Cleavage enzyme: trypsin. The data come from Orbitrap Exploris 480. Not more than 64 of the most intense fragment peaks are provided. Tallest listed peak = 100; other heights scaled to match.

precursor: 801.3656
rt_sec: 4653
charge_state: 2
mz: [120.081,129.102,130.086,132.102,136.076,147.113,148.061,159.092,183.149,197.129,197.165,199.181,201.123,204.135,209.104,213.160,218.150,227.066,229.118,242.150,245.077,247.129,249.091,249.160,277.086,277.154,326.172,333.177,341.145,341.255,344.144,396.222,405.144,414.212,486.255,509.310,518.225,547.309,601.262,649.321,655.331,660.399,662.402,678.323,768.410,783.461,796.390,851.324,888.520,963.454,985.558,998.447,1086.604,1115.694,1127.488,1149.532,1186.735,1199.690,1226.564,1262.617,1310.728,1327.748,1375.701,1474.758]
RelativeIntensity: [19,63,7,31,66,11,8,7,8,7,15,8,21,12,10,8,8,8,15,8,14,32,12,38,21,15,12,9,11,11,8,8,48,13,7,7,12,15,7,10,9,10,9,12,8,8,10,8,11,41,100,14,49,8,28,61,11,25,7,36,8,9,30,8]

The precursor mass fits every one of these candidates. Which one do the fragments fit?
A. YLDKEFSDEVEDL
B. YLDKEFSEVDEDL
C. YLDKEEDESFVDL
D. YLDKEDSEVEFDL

A. The counts of b and y ions that match are 8 for A, 6 for B, 4 for C and 4 for D.

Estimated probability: 0.99
Annotation:
132.102	y1
247.129	y2
277.154	b2
649.321	b5
796.390	b6
998.447	b8
1127.488	b9
1226.564	b10
229.118	y2-H2O
249.160	a2
344.144	internal-DEV
486.255	internal-LDKE
120.081	immonium F
136.076	immonium Y